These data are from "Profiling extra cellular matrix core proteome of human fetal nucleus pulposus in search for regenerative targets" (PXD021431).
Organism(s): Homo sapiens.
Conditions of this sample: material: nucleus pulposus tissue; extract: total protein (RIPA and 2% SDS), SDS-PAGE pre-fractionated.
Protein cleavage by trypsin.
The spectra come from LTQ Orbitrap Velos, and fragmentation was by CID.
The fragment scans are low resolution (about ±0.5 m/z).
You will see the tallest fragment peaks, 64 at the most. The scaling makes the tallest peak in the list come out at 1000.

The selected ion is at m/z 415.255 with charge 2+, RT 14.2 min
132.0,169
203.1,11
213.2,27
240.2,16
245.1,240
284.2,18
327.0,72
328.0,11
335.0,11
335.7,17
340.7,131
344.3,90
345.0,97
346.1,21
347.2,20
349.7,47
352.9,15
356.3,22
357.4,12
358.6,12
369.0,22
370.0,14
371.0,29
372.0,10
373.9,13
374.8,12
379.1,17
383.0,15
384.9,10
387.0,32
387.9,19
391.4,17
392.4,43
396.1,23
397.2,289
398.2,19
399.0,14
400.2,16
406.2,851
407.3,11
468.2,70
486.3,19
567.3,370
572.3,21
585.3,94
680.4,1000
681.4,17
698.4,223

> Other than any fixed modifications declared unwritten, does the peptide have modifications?
No, nothing to report.

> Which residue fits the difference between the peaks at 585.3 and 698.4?
The interval measures 113.1 and matches leucine or isoleucine (L/I), residue mass 113.1.

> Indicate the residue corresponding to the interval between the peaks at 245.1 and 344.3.
The gap comes to 99.2. The residue that fits is valine (V), residue mass 99.1.

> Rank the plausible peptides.
EKEVVLL
How sure: confident

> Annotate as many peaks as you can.
  132.0 y1
  245.1 y2
  340.7 b6-H2O(2+)
  344.3 y3
  349.7 b6(2+)
  369.0 b3-H2O
  406.2 parent-H2O(2+)
  468.2 b4-H2O
  567.3 b5-H2O
  572.3 y5
  585.3 b5
  680.4 b6-H2O
  698.4 b6